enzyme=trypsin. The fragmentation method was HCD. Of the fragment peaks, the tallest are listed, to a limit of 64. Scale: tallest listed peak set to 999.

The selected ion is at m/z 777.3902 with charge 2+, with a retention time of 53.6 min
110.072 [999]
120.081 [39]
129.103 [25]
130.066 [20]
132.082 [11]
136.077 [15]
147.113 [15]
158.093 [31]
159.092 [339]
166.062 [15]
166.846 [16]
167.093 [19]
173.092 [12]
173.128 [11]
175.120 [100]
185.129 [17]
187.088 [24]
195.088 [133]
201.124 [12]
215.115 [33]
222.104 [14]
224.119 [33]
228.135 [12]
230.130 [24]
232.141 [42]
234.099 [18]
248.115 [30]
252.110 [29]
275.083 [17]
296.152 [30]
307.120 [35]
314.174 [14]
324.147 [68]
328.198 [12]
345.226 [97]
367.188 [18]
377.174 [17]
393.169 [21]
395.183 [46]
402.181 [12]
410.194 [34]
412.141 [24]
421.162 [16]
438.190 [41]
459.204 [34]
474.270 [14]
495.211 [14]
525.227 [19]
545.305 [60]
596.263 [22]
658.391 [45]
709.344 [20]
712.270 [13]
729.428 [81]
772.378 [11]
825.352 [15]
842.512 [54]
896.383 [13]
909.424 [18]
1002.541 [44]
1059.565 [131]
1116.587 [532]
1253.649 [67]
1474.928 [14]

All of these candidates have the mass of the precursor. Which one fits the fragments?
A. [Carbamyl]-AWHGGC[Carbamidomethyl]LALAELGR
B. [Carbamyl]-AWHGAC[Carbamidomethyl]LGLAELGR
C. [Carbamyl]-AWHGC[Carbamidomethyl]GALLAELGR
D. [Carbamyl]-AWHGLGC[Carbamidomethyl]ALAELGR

A, that is, [Carbamyl]-AWHGGC[Carbamidomethyl]LALAELGR.

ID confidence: secure, 99%
Assignments: 110.07 is immonium H; 158.09 is y1-NH3+; 159.09 is immonium W; 167.09 is HG-CO internal; 175.12 is y1+; 185.13 is LA internal; 195.09 is HG internal; 215.12 is y2-NH3+; 232.14 is y2+; 252.11 is HGG internal; 275.08 is GGC[Carbamidomethyl] internal; 296.15 is WH-CO internal; 314.17 is LAE internal; 324.15 is WH internal; 328.20 is y3-NH3+; 345.23 is y3+; 402.18 is GC[Carbamidomethyl]LA internal; 410.19 is a3+; 412.14 is HGGC[Carbamidomethyl] internal; 438.19 is b3+; 474.27 is y4+; 495.21 is b4+; 545.31 is y5+; 658.39 is y6+; 712.27 is b6+; 729.43 is y7+; 825.35 is b7+; 842.51 is y8+; 896.38 is b8+; 1002.54 is y9+; 1059.57 is y10+; 1116.59 is y11+; 1253.65 is y12+